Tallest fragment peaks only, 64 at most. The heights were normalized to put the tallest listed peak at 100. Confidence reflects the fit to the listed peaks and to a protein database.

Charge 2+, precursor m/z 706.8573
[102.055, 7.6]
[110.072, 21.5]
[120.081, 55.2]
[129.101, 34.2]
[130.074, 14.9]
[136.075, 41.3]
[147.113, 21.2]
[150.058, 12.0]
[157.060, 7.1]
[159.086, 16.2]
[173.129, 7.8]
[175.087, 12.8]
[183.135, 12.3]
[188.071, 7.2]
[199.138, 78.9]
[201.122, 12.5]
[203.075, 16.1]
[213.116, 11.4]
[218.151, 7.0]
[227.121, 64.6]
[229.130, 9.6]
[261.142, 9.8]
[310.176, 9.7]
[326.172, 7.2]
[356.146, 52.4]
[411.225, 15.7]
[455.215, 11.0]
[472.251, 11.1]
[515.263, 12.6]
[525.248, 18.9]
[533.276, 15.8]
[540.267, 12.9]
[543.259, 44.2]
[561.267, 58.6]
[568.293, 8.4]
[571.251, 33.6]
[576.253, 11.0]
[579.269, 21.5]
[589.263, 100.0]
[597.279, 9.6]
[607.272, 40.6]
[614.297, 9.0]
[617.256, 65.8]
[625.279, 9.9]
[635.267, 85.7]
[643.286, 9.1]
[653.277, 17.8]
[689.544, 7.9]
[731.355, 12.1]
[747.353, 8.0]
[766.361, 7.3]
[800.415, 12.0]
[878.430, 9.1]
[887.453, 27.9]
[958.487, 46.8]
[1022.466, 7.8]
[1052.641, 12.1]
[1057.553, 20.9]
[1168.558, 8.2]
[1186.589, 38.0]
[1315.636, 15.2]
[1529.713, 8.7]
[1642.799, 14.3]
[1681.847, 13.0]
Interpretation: PEEVASFLETYK (probable)
PTMs: none; Molecular formula: C65H97N13O22; Monoisotopic mass: 1411.6871 Da; Backbone bonds with an ion: 10 of 11; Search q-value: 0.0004; Precursor neutral mass: 1411.700 Da; Peptide ends: one end was not made by the enzyme
Annotated peaks:
120.081  imm. F
356.146  b3
958.487  y8
136.075  imm. Y
1186.589  y10
129.101  y1-18
887.453  y7
147.113  y1
1057.553  y9
411.225  y3
1315.636  y11
540.267  y4
800.415  y6
455.215  b4
310.176  y2
102.055  imm. E

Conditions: Digestion: trypsin.